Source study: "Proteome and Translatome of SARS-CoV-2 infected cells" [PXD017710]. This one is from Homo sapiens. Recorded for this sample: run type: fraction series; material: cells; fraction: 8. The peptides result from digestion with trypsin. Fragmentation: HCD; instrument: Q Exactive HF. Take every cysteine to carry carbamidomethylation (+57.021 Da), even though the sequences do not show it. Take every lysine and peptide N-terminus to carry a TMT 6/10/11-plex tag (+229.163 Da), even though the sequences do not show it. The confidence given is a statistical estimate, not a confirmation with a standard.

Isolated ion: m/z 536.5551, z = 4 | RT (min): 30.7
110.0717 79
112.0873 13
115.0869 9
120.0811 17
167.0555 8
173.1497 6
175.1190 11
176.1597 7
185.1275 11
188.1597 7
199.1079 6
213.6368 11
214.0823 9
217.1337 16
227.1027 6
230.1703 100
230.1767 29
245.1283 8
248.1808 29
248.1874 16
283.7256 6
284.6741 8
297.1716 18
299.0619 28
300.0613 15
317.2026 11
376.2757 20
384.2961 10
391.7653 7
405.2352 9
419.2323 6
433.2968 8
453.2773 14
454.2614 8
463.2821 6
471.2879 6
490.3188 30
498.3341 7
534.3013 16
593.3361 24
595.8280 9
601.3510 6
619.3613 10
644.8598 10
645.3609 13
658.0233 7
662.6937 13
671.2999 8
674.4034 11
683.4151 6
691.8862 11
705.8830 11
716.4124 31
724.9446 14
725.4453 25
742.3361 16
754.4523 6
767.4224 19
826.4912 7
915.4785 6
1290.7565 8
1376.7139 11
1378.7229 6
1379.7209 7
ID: SHRPFVNFGRPEGGK
ID confidence: very high
Next best: none in contention
Elemental formula: C91[13C]8H153N27[15N]2O24; Precursor error: +2.8 ppm; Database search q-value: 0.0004; From protein: RNA-binding protein 12B (RBM12B, Q8IXT5); Residues: 881-895; Residues whose order the peaks leave open: P4-F5, F8-R10
Peak identities: 230.1703 [cleaved tag] | 110.0717 [imm(H)] | 716.4124 [y5] | 490.3188 [y3] | 593.3361 [b3-NH3] | 376.2757 [y1] | 767.4224 [y12(2+)] | 297.1716 [b3-NH3(2+)] | 120.0811 [imm(F)] | 534.3013 [b7(2+)] | 112.0873 [imm(R-NH3)] | 645.3609 [y10(2+)] | 705.8830 [b10-NH3(2+)] | 317.2026 [b1] | 619.3613 [y4] | 595.8280 [y9(2+)] | 454.2614 [b2] | 433.2968 [y2] | 419.2323 [b5-NH3(2+)] | 601.3510 [y4-H2O]